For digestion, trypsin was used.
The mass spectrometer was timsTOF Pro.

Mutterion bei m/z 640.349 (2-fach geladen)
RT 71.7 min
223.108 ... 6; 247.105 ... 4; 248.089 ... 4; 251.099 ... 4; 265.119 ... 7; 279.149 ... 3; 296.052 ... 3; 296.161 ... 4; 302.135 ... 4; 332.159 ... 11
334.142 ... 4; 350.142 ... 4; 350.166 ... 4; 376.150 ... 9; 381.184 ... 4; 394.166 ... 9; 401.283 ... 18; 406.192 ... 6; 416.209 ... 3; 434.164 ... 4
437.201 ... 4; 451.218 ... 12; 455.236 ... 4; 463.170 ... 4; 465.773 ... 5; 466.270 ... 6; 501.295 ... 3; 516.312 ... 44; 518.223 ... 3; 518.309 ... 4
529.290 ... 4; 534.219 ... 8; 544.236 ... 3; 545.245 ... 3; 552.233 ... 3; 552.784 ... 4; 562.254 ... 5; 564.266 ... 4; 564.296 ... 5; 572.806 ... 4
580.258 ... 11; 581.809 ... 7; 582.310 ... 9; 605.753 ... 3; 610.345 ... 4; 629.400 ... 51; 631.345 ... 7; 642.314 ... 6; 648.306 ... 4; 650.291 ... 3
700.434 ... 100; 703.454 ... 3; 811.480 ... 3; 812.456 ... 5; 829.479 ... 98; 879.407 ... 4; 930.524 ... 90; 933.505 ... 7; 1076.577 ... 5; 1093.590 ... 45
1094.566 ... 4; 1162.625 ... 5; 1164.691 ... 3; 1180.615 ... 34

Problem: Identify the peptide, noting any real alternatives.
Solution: VSYTEAIDILR
ID confidence: 99%

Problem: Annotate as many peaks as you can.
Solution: y(3) 401.283 | y(4) 516.312 | y(5) 629.400 | y(6) 700.434 | y(7) 829.479 | y(8) 930.524 | y(8)++ 465.773 | y(9) 1093.590 | y(10) 1180.615 | b(3) 350.166 | b(4) 451.218 | b(5) 580.258 | b(8) 879.407 | y(7)-H2O 811.480 | y(7)-NH3 812.456 | y(9)-NH3 1076.577 | y(10)-H2O 1162.625 | y(10)-H2O++ 581.809 | y(10)-NH3++ 582.310 | b(3)-H2O 332.159 | b(5)-H2O 562.254 | parent-H2O++ 631.345 | int. YT-H2O 247.105 | int. YT 265.119 | int. TEA 302.135

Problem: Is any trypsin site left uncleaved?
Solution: Zero missed sites.

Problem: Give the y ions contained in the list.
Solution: y3, y4, y5, y6, y7, y8, y9 and y10.

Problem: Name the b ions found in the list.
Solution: b3, b4, b5 and b8.